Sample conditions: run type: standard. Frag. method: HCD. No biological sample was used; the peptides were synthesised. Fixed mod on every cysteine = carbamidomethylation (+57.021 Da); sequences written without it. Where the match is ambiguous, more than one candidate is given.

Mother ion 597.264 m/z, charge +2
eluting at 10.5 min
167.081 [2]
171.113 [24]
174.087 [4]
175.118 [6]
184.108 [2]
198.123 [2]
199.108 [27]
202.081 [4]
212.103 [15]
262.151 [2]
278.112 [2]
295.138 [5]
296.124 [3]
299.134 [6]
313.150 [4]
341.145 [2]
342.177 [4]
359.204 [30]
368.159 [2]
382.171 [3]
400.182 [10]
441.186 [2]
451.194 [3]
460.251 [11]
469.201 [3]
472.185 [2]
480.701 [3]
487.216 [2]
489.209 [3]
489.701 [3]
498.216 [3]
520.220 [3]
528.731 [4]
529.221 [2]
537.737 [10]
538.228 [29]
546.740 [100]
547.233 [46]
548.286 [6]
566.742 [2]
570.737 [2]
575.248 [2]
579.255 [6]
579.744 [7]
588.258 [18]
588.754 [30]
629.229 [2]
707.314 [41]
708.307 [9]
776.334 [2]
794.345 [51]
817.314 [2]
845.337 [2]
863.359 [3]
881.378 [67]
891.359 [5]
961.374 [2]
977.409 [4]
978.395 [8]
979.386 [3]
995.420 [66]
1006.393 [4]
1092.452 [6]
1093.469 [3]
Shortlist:
1. TPNSSCSTPSR: 99%
Modified residues: only the fixed ones | Explained intensity: 82% | Backbone bonds with an ion: 9 of 10 | Measured neutral mass: 1192.513 Da | Order not fixed by the main ion series: C6-S7
Ion assignments: a2 (171.11), int NS-CO (174.09), y1 (175.12), int PN-CO (184.11), b2 (199.11), int NS (202.08), int PN (212.10), y2 (262.15), b3-H2O (295.14), b3-NH3 (296.12), int PNS (299.13), b3 (313.15), y3-NH3 (342.18), y3 (359.20), b4-H2O (382.17), b4 (400.18), y4 (460.25), b5-H2O (469.20), b5 (487.22), y9-H2O 2+ (489.21), y9-NH3 2+ (489.70), y9 2+ (498.22), y10-H2O 2+ (537.74), y10-NH3 2+ (538.23), y10 2+ (546.74), precursor-H2O 2+ (588.26), precursor-NH3 2+ (588.75), b6-H2O (629.23), y6 (707.31), y7-H2O (776.33), y7 (794.35), b8-H2O (817.31), y8 (881.38), y9-H2O (977.41), y9-NH3 (978.40), y9 (995.42)